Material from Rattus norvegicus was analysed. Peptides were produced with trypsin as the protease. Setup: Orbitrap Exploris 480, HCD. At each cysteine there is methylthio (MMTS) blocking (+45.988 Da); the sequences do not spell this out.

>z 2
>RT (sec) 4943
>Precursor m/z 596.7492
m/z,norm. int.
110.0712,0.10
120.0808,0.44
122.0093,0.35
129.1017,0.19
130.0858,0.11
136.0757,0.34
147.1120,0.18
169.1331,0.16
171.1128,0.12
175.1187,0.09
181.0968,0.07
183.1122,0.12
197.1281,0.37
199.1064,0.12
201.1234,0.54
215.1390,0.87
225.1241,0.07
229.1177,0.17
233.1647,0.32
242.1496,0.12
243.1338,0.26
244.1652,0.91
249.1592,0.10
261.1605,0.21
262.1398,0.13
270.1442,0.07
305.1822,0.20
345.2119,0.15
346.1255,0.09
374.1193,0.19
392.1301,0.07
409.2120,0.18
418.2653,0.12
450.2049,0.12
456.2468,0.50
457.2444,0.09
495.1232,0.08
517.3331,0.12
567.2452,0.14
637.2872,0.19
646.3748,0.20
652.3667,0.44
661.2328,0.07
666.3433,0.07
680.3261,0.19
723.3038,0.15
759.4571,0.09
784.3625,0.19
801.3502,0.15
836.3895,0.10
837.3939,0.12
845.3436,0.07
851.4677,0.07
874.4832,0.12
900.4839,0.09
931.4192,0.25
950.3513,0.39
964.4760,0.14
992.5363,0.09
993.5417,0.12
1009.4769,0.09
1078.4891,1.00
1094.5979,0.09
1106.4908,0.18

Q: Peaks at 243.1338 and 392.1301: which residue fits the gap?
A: Measured gap 148.9963 versus residue mass 148.9969: a match to cysteine (C) with methylthio (MMTS) blocking.

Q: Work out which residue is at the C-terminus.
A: Lysine, i.e. K.

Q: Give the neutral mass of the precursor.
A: The expression (m/z − 1.00728) × 2 evaluates to 1191.484 Da.

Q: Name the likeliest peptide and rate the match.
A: EICCPVPDPK
Estimated confidence: very high
Lower-ranked matches: nothing close

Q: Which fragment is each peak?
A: 129.1017 -> y1-H2O; 130.0858 -> y1-NH3; 147.1120 -> y1; 215.1390 -> a2; 225.1241 -> b2-H2O; 243.1338 -> b2; 244.1652 -> y2; 346.1255 -> CPV internal; 374.1193 -> b3-H2O; 392.1301 -> b3; 456.2468 -> y4; 495.1232 -> CCPV internal; 652.3667 -> y6; 801.3502 -> y7; 950.3513 -> y8

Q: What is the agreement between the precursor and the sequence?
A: Computed m/z 596.7471, giving +3.5 ppm error.

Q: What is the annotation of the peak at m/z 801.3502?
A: The ion at m/z 801.3502 is y7, corresponding to the last 7 residues (CPVPDPK), charge 1+.

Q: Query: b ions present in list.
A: b2 and b3.

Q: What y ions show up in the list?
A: y1, y2, y4, y6, y7 and y8.